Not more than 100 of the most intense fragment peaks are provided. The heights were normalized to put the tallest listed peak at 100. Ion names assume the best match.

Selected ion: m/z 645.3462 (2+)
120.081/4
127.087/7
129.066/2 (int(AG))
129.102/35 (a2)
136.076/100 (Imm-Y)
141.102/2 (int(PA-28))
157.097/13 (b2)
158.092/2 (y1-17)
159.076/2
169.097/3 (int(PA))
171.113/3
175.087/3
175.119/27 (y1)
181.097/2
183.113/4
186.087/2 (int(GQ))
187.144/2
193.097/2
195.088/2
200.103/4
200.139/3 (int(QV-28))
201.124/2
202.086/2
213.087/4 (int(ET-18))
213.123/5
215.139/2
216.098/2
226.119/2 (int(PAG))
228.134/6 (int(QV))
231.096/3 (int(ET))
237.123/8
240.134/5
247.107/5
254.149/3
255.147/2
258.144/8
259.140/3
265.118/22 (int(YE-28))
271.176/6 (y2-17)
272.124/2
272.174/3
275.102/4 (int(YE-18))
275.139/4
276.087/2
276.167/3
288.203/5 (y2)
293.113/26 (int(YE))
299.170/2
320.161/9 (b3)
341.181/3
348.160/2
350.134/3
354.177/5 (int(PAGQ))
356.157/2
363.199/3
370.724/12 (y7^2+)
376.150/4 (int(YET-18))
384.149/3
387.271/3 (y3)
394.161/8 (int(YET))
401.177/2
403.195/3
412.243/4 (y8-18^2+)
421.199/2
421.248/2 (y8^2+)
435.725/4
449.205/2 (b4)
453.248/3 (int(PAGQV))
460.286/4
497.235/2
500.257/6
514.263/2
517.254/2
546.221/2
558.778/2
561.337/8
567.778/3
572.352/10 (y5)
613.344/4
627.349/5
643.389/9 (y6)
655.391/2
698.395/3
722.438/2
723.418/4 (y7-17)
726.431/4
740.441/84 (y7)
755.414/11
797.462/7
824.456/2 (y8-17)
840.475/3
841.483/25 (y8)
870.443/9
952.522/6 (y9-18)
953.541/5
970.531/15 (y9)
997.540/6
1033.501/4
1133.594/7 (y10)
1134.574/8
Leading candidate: GVYETPAGQVLR, probability 0.99
Error: +0.2 ppm; Protein match: Argininosuccinate synthase (PTSG_11067, F2US17); Location: 292-303; Neutral mass: 1288.678 Da

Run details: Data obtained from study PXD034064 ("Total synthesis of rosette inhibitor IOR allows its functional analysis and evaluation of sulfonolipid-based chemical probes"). Protein cleavage by trypsin.